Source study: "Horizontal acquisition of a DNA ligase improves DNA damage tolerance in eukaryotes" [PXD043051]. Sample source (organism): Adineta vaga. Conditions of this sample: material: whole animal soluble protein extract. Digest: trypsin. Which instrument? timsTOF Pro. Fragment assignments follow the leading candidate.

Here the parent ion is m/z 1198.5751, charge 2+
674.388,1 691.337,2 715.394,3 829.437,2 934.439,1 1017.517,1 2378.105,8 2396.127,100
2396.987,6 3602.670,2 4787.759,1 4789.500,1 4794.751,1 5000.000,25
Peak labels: 934.439 y8; 674.388 b6; 2396.127 parent
Putative peptide: IKFDGIWIDMNEPANFDTNR
Estimated confidence: tentative, 60%
Other possibilities: none
Observed mass: 2395.136 Da